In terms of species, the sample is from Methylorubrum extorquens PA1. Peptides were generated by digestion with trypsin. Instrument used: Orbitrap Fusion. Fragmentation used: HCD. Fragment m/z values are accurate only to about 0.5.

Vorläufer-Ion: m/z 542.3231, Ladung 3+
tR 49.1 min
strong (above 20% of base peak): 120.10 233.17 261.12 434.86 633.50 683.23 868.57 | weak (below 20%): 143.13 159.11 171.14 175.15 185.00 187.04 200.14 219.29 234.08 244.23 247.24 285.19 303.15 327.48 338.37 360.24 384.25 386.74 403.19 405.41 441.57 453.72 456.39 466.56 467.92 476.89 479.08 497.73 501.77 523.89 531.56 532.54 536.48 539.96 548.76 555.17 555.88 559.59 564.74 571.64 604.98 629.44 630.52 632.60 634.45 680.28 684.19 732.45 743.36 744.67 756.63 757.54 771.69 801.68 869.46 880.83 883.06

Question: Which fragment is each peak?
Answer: 120.10 (imm. F) | 175.15 (y1) | 233.17 (a2) | 261.12 (b2) | 303.15 (y2) | 360.24 (b3) | 434.86 (y8^2+) | 456.39 (b9^2+) | 548.76 (b11^2+ or y10^2+) | 604.98 (y11^2+) | 633.50 (y12^2+) | 683.23 (y13^2+) | 756.63 (y14^2+) | 757.54 (b7) | 868.57 (y8) | 869.46 (y8 isotope)

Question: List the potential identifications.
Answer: IFVGINLPGGKPEKR
Confidence: near certain, 99%
Other contenders: n/a

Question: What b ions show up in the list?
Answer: b2, b3, b7 and b9.

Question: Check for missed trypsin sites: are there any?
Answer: Cleavage did not occur after K14; the total is 1.

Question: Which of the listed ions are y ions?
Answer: y1, y2, y8, y11, y12, y13 and y14.

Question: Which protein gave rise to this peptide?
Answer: L-threonine dehydratase (ilvA, A0A2N9AQA7), residues 407 to 421.